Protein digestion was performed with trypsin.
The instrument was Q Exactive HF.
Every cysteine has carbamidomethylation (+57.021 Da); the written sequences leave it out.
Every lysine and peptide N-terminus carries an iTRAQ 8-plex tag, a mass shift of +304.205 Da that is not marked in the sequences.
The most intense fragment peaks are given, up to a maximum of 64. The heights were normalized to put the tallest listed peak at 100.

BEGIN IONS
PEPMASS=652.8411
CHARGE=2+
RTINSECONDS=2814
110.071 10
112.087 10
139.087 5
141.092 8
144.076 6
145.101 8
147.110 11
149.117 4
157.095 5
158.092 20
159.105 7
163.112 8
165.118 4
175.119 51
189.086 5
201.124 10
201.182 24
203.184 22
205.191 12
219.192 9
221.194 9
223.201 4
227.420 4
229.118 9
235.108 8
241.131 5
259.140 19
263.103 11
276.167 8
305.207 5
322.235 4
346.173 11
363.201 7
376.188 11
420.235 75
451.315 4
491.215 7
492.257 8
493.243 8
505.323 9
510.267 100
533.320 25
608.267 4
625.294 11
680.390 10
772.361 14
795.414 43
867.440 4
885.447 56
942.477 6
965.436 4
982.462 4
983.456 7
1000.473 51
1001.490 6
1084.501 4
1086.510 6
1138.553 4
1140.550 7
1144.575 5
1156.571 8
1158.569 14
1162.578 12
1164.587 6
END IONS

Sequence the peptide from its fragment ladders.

With m/z 652.8411 and charge 2+, the precursor has a neutral mass of 1303.668 Da.

Here is the y series, read from the C-terminus and starting from water plus a proton (19.018):
y1 175.119: +156.101 = R
y2 276.167: +101.048 = T
y3 363.201: +87.034 = S
y4 510.267: +147.066 = F
y5 625.294: +115.027 = D
y6 772.361: +147.067 = F
y7 885.447: +113.086 = L/I
Last y -> MH+ (whole peptide): 419.23 = D with the terminal +304.21

Here is the b series, read from the N-terminus and starting from a proton (1.007):
b1 420.235: +419.228 = D with the terminal +304.21
b2 533.320: +113.085 = L/I
b3 680.390: +147.070 = F
b4 795.414: +115.024 = D
b5 942.477: +147.063 = F
Going from the last b ion to the whole peptide (MH+ minus water): 344.19 = an open gap

matched_peptide = DLFDFSTR; calculated_mass = 1303.672 Da. Note that the steps do not separate L from I.

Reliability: firm, 99%
Matched peaks: 510.267 is y4, 420.235 is b1, 885.447 is y7, 175.119 is y1, 795.414 is b4, 533.320 is b2, 158.092 is y1-NH3, 259.140 is y2-NH3, 772.361 is y6, 263.103 is int(FD), 376.188 is int(LFD), 625.294 is y5, 346.173 is y3-NH3, 112.087 is immonium R-NH3, 680.390 is b3, 505.323 is a2, 235.108 is int(FS), 276.167 is y2, 492.257 is y4-H2O, 493.243 is y4-NH3, 363.201 is y3, 942.477 is b5, 189.086 is int(ST), 608.267 is y5-NH3, 867.440 is y7-H2O